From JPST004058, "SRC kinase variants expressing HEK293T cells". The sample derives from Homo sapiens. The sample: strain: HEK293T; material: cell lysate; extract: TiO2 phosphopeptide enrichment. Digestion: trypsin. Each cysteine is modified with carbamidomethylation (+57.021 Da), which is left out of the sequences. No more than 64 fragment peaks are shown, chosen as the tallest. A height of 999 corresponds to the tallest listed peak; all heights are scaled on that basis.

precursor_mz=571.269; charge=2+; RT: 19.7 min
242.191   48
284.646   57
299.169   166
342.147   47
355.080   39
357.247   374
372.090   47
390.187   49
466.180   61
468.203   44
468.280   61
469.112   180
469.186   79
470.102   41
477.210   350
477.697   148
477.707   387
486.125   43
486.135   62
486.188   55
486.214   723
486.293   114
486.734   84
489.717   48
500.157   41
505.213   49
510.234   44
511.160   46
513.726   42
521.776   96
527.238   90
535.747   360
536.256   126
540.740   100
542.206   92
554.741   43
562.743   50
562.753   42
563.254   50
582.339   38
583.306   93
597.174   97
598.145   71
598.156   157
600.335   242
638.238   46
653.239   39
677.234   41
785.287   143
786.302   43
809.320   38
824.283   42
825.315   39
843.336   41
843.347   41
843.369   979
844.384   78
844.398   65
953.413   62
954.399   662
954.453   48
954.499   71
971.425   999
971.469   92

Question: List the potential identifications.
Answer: AVQY(ph)NEPLK [99%]

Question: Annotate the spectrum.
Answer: b3 = 299.169, y3 = 357.247, y4-18 = 468.280, y7-18^2+ = 477.210, y7-17^2+ = 477.707, int. QY(ph)N = 486.135, y7^2+ = 486.214, y4 = 486.293, y8-17^2+ = 527.238, y8^2+ = 535.747, b4 = 542.206, parent-17^2+ = 562.753, parent-17^2+ M+1 = 563.254, y5-17 = 583.306, y5 = 600.335, b5-18 = 638.238, b6 = 785.287, y6 = 843.369, y7-18 = 953.413, y7-17 = 954.399, y7 = 971.425

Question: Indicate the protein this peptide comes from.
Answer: Protein RRP5 homolog (PDCD11, Q14690), residues 1684 to 1692.

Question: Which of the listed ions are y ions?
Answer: y3, y4, y5, y6, y7 and y8.

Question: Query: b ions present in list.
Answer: b3, b4 and b6.